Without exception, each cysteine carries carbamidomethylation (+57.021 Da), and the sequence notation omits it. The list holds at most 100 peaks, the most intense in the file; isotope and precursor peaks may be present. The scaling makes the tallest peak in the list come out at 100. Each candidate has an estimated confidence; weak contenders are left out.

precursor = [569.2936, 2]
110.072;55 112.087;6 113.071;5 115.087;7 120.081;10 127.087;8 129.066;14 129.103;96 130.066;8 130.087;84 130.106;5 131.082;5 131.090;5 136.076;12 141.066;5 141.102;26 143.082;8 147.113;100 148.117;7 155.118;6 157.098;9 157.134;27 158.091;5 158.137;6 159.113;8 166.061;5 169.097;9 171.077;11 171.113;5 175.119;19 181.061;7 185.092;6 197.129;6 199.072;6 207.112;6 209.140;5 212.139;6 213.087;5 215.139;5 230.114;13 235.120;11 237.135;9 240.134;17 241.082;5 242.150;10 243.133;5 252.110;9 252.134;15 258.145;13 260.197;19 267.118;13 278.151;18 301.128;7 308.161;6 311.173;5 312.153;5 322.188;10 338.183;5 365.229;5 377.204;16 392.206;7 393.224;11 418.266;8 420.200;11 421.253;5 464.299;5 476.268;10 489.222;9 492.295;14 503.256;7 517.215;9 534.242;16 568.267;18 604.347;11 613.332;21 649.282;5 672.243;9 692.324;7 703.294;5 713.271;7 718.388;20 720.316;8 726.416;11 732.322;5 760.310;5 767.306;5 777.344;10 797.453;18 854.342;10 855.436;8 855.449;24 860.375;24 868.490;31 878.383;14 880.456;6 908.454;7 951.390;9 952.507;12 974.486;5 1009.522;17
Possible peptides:
#1 GAGPHNWGTLK [99%]
Formula: C51H76N16O14; Calculated monoisotopic mass: 1136.5727 Da; Precursor mass error: -0.0 ppm; Backbone bonds with an ion: 9 of 10; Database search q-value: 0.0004; Measured neutral mass: 1136.573 Da; Order taken from the database: G1-A2
Labelled peaks: 110.07 -> imm H; 129.07 -> b2; 129.10 -> y1-H2O; 130.09 -> y1-NH3; 130.11 -> y1-H2O isotope; 131.09 -> y1-NH3 isotope; 147.11 -> y1; 148.12 -> y1 isotope; 158.09 -> a3; 260.20 -> y2; 392.21 -> a5; 418.27 -> y4; 420.20 -> b5; 517.22 -> b6-NH3; 534.24 -> b6; 604.35 -> y5; 692.32 -> a7; 703.29 -> b7-NH3; 718.39 -> y6; 720.32 -> b7; 760.31 -> b8-NH3; 777.34 -> b8; 855.45 -> y7; 860.38 -> b9-H2O; 878.38 -> b9; 952.51 -> y8; 1009.52 -> y9

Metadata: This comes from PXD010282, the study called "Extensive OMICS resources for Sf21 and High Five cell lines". Organisms in this study: Spodoptera frugiperda and Trichoplusia ni. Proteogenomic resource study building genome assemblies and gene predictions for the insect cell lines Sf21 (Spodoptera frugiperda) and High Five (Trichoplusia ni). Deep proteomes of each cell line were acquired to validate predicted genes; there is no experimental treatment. Sample conditions: strain: Sf21; material: cells; extract: tryptic peptides, high pH reversed-phase prefractionated; method: MaxQuant Andromeda peak list, HCD FTMS. Peptides were generated by digestion with trypsin. The peak lists were processed by MaxQuant, which moves fragments of known charge to their 1+ m/z.